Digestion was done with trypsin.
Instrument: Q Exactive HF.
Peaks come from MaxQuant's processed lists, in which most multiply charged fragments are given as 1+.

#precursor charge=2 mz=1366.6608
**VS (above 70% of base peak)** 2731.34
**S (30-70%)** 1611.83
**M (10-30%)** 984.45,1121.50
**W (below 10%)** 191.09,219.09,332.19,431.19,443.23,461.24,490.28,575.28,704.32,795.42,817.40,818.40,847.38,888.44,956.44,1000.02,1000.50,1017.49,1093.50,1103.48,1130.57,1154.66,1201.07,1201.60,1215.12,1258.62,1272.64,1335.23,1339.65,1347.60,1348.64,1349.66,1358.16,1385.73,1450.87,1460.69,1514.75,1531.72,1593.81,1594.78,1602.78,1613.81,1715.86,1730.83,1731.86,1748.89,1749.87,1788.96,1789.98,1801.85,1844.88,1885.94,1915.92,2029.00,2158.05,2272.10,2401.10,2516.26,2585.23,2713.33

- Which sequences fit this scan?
  SESPAFDLHHPEIAALEALENEGQK (99%)

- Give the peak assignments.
  332.19 is y3; 461.24 is y4; 575.28 is y5; 704.32 is y6; 817.40 is y7; 888.44 is y8; 1017.49 is y9; 1130.57 is y10; 1201.60 is y11; 1272.64 is y12; 1385.73 is y13; 1514.75 is y14; 1611.83 is y15; 1748.89 is y16; 1885.94 is y17; 1000.02 is y18++; 1215.12 is y22++; 2516.26 is y23; 1258.62 is y23++; 847.38 is b8; 984.45 is b9; 1121.50 is b10; 1347.60 is b12; 1460.69 is b13; 1531.72 is b14; 1602.78 is b15; 1715.86 is b16; 1844.88 is b17; 1915.92 is b18; 2029.00 is b19; 2158.05 is b20; 2272.10 is b21; 2401.10 is b22; 1201.07 is b22++; 443.23 is y4-H2O; 1593.81 is y15-H2O; 1594.78 is y15-NH3; 1731.86 is y16-NH3; 1103.48 is b10-H2O; 956.44 is a9; 1093.50 is a10; 1358.16 is p-NH3++; 431.19 is int. PAFD

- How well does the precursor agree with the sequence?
  Calculated m/z 1366.6617 implies an error of -0.7 ppm.

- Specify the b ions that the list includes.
  b8, b9, b10, b12, b13, b14, b15, b16, b17, b18, b19, b20, b21 and b22.

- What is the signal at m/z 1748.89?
  Peak m/z 1748.89 -> y16: the last 16 residues (HPEIAALEALENEGQK), charge 1+.